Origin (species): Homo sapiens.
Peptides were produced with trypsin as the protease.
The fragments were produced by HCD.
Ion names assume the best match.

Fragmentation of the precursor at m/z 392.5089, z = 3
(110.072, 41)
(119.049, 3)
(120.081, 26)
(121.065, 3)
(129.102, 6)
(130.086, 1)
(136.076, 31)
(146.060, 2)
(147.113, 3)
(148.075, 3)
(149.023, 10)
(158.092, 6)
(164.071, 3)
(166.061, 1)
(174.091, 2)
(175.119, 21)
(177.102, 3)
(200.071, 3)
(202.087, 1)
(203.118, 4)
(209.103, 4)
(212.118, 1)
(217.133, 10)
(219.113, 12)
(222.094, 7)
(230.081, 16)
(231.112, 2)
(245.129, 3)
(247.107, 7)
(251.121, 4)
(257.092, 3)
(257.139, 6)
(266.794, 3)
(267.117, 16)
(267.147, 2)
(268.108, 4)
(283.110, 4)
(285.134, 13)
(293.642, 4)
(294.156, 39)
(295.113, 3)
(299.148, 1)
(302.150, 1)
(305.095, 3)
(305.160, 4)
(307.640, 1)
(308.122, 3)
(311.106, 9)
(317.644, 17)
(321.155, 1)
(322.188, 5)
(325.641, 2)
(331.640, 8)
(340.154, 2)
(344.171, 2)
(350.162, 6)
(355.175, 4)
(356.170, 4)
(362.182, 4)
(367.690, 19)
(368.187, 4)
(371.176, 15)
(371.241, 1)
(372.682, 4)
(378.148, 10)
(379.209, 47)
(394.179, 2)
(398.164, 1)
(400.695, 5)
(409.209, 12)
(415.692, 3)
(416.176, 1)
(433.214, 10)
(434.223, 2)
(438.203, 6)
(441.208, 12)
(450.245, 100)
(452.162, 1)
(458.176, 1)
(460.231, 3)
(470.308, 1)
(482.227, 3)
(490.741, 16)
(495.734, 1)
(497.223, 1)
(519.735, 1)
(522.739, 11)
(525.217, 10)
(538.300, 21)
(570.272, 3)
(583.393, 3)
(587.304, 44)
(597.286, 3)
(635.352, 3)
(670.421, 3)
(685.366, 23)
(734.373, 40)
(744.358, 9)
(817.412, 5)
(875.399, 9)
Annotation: 175.119 (y1 +R), 322.188 (y2 +F), 379.209 (y3 +G), 450.245 (y4 +A), 587.304 (y5 +H), 294.156 (y5^2), 734.373 (y6 +F), 367.690 (y6^2), 441.208 (y7^2 +M(ox)), 522.739 (y8^2 +Y), 295.113 (b2 +MY), 158.092 (y1-NH3), 305.160 (y2-NH3), 362.182 (y3-NH3), 433.214 (y4-NH3), 570.272 (y5-NH3), 817.412 (y7-CH4SO), 409.209 (y7-CH4SO^2), 490.741 (y8-CH4SO^2), 378.148 (b3-CH4SO), 525.217 (b4-CH4SO), 267.117 (a2), 371.176 (precursor-CH4SO^3), 209.103 (internal HA), 257.139 (internal FH-CO), 283.110 (internal YM(ox)-CO), 285.134 (internal FH), 311.106 (internal YM(ox)), 356.170 (internal FHA), 458.176 (internal YM(ox)F), 110.072 (imm(H)), 120.081 (imm(F)), 136.076 (imm(Y))
Possible sequences:
  MYM(ox)FHAGFR [firm]
Molecular formula: C54H74N14O12S2
Monoisotopic mass: 1174.5052 Da
Precursor error: -0.3 ppm
Explained intensity: 67%
Cleavages seen: 8 of 8
Protein: Alpha-N-acetylneuraminate alpha-2,8-sialyltransferase ST8SIA3 (ST8SIA3, O43173)
Protein positions: 52-60